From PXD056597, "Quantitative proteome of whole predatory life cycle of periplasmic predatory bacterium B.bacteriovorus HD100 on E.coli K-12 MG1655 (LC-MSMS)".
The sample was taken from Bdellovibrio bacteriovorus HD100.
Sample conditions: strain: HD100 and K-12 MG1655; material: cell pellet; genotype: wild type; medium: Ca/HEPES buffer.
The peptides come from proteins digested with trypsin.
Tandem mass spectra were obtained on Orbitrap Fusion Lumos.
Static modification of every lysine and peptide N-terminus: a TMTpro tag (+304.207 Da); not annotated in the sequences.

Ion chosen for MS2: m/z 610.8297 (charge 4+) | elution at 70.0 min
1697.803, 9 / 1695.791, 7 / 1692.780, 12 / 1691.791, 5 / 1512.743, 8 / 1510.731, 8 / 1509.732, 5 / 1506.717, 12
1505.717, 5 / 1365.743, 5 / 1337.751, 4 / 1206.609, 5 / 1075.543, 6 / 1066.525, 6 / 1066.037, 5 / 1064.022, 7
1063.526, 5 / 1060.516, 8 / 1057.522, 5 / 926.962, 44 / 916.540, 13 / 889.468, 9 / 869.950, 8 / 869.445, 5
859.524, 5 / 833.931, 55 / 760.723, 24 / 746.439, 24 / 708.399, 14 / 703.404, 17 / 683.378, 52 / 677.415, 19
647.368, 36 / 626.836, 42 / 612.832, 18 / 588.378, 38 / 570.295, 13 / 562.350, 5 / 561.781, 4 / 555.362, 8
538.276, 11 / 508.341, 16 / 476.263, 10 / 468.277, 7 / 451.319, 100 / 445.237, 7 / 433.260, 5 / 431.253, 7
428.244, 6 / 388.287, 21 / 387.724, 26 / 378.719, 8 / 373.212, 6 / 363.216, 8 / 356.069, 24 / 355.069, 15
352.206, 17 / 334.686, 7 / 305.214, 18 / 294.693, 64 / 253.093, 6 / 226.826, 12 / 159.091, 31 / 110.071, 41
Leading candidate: YTRPEMGLLWDADHK
Match confidence: 0.99
Close rivals: none
Calculated monoisotopic mass: 2439.2866 Da | Precursor error: +1.3 ppm | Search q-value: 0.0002 | Measured neutral mass: 2439.290 Da
Explained peaks: y1 +K at 451.32 | y2 +H at 588.38 | y2(2+) at 294.69 | y3 +D at 703.40 | y3(2+) at 352.21 | y4(2+) +A at 387.72 | y5 +D at 889.47 | y5(2+) at 445.24 | y6 +W at 1075.54 | y6(2+) at 538.28 | b1 +Y at 468.28 | b3(2+) +TR at 363.22 | b5(2+) +PE at 476.26 | b7(2+) +MG at 570.30 | b8(2+) +L at 626.84 | b9 +L at 1365.74 | b9(2+) at 683.38 | b11(2+) +WD at 833.93 | b12(2+) +A at 869.45 | b13(2+) +D at 926.96 | y4-H2O(2+) at 378.72 | b3-NH3 at 708.40 | b7-NH3(2+) at 561.78 | a9 at 1337.75 | internal DH at 253.09 | immonium H at 110.07 | immonium W at 159.09 | cleaved tag at 305.21 | b12(2+) 13C at 869.95
Likely interfering peptide: AGVDVLGISTDKPEK (4+, m/z 611.12): b4 at 647.37 | y3 at 677.42 | b5 at 746.44 | b6 at 859.52 | b7 at 916.54